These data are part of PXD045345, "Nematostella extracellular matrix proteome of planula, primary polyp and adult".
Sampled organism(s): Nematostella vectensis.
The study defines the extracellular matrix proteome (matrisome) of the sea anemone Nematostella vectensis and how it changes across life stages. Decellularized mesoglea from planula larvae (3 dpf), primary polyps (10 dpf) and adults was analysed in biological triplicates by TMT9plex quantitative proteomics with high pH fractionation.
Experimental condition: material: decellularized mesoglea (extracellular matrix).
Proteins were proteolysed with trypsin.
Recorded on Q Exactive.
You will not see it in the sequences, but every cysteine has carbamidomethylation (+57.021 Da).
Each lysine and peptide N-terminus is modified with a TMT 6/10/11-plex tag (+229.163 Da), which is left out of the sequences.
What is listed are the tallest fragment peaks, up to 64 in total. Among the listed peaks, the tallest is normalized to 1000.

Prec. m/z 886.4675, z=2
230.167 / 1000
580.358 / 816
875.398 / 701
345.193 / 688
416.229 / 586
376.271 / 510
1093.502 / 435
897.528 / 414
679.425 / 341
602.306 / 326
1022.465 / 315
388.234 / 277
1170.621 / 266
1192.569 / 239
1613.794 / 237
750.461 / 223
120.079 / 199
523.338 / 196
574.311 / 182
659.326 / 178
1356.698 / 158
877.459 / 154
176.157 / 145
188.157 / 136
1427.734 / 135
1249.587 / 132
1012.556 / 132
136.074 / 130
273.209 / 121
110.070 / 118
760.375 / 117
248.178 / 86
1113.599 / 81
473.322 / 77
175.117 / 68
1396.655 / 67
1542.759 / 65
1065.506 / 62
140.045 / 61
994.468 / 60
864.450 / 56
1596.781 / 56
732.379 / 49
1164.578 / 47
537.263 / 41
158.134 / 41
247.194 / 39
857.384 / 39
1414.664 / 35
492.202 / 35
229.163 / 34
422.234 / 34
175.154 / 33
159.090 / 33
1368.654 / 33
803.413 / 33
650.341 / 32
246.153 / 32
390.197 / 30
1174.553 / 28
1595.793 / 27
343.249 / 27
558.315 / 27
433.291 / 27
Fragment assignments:
y1 376.271
y2 523.338
y3 580.358
y4 679.425
y5 750.461
y6 897.528
y7 1012.556
y8 1113.599
y9 1170.621
y10 1356.698
y11 1427.734
b1 345.193
b2 416.229
b3 602.306
b4 659.326
b5 760.375
b6 875.398
b7 1022.465
b8 1093.502
b9 1192.569
b10 1249.587
b11 1396.655
b6-H2O 857.384
b9-H2O 1174.553
a2 388.234
a3 574.311
a5 732.379
a7 994.468
a8 1065.506
a9 1164.578
a11 1368.654
precursor-H2O 2+ 877.459
F immonium 120.079
W immonium 159.090
tag ion 230.167
Proposed sequence: DAWGTDFAVGFK, very strong
Mods: only the fixed ones; Theoretical neutral mass: 1770.9347 Da; Intensity explained: 83%; Protein match: Neurexin-4 (NEMVEDRAFT_v1g240263, A7RRW5); Protein positions: 903-914; Species: Nematostella vectensis; Observed mass: 1770.920 Da; Order taken from the database: none